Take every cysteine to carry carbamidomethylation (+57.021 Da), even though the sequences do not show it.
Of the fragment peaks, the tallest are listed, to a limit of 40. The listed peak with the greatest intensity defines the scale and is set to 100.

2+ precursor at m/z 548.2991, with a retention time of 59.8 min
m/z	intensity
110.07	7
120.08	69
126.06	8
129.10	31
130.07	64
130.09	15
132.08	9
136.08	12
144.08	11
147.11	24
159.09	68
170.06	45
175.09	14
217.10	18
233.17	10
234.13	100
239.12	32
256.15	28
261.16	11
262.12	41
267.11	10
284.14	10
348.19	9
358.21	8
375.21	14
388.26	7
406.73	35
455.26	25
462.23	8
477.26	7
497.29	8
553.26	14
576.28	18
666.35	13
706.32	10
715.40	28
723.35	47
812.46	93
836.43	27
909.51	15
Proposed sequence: WPPPTEGAIK (0.99)
Chemical formula: C52H78N12O14
Monoisotopic mass: 1094.5760 Da
Intensity explained: 39%
Bonds covered: 5 of 9
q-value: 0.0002
Fragment assignments: 129.10 [y1-H2O+]; 130.09 [y1-NH3+]; 147.11 [y1+]; 159.09 [immonium W]; 256.15 [a2+]; 284.14 [b2+]; 358.21 [y7++]; 388.26 [y4+]; 406.73 [y8++]; 455.26 [y9++]; 553.26 [internal PPTEGA]; 715.40 [y7+]; 812.46 [y8+]; 909.51 [y9+]
Further peaks fit a co-eluting peptide: NFIFNNSNK [z=2] - 261.16 [y2+]; 262.12 [b2+]; 348.19 [y3+]; 375.21 [b3+]; 462.23 [y4+]; 576.28 [y5+]; 723.35 [y6+]; 836.43 [y7+]

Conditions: The sample derives from Candida albicans. Sample details: material: isolated mitochondria; extract: FASP trypsin digest. The digest was prepared with trypsin. Spectra were recorded on LTQ Orbitrap Elite using HCD fragmentation.